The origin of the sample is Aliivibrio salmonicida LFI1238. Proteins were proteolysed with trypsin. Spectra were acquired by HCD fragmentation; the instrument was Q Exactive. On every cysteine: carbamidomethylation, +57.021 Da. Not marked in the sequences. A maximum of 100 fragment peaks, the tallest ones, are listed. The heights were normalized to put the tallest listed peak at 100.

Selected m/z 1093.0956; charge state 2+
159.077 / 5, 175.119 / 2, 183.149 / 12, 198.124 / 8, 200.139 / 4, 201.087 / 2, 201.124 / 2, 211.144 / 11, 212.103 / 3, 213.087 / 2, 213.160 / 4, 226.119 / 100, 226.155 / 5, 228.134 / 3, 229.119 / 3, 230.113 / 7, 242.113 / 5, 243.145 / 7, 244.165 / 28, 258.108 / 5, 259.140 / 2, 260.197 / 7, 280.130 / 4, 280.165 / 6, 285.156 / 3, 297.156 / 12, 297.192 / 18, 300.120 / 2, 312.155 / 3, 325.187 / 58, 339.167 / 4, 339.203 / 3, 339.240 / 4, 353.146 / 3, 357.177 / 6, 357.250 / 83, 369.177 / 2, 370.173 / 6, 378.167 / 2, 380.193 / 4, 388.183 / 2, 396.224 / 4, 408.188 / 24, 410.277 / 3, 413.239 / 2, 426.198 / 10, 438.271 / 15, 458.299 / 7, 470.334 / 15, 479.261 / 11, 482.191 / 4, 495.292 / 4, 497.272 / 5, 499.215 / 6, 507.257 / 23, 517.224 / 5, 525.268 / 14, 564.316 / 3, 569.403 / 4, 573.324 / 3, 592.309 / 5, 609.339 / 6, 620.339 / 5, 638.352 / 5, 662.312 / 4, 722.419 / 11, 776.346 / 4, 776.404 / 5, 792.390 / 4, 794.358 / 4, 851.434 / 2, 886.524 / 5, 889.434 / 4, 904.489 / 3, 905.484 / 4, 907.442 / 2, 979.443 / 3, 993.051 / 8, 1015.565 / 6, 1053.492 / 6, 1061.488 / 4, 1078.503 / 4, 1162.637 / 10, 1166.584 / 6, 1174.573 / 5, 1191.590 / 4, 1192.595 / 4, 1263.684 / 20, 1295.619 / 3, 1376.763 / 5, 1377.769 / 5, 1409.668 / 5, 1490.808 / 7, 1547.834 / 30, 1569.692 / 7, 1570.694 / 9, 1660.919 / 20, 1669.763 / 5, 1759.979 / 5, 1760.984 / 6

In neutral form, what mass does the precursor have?
2184.177 Da, i.e. (m/z − 1.00728) × 2.

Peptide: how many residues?
20 residues in total.

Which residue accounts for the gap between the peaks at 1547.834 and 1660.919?
For a gap of 113.085, the match is leucine or isoleucine (L/I), with residue mass 113.084.

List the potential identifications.
EAPQVLGNITFESTEVIPLK
P(correct): 99%

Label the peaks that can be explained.
y2 260.197 | y3 357.250 | y4 470.334 | y5 569.403 | y8 886.524 | y9 1015.565 | y10 1162.637 | y11 1263.684 | y12 1376.763 | y13 1490.808 | y14 1547.834 | y15 1660.919 | y16 1759.979 | y18^2+ 993.051 | b2 201.087 | b4 426.198 | b5 525.268 | b6 638.352 | y3-18 339.240 | b3-18 280.130 | b4-18 408.188 | b5-18 507.257 | b6-18 620.339 | b8-17 792.390 | b9-18 904.489 | a5 497.272 | internal-LGN 285.156 | internal-APQ 297.156 | internal-PQV 325.187 | internal-TFE 378.167 | internal-APQV 396.224 | internal-PQVL 438.271 | internal-PQVLG 495.292 | internal-PQVLGN 609.339 | b9-18 isotope 905.484 | y12 isotope 1377.769 | y16 isotope 1760.984

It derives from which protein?
Membrane protein (VSAL_II0322, B6EQU8), residues 34 to 53.

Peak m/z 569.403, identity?
At m/z 569.403 the ion is y5, which denotes the last 5 residues (VIPLK), charge 1+.

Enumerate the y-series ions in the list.
y2, y3, y4, y5, y8, y9, y10, y11, y12, y13, y14, y15, y16 and y18.